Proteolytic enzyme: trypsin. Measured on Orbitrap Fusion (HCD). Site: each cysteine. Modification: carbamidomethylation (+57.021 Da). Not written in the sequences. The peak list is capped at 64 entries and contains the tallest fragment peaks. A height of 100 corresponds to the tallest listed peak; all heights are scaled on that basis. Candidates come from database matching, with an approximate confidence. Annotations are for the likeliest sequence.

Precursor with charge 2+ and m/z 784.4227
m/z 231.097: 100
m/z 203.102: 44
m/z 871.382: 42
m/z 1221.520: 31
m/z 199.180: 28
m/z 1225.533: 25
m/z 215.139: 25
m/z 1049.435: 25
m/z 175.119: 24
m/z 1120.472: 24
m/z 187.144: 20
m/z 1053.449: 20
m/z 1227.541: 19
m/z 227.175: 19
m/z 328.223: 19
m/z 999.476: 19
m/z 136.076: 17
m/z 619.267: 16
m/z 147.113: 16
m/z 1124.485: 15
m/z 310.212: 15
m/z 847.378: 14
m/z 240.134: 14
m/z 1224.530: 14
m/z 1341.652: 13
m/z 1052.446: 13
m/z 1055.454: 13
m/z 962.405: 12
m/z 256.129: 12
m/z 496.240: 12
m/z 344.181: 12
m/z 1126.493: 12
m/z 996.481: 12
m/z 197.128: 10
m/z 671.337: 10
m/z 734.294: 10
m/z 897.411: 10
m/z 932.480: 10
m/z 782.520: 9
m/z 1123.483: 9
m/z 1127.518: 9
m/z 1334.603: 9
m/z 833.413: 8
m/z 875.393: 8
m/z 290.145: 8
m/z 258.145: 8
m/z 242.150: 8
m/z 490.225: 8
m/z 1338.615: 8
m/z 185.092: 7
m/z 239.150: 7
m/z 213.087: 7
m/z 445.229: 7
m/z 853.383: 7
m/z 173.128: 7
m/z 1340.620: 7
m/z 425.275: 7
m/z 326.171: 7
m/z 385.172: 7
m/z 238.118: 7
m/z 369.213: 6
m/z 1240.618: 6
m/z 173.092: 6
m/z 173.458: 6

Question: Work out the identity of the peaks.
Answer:
y1: 147.113
y4: 496.240
y7: 871.382
y8: 999.476
y10: 1240.618
y11^2: 671.337
b2: 227.175
b3: 328.223
y2-18: 258.145
b3-18: 310.212
a2: 199.180
immonium Y: 136.076

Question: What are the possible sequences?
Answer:
1) ILTLQKPYDGYEK, 99%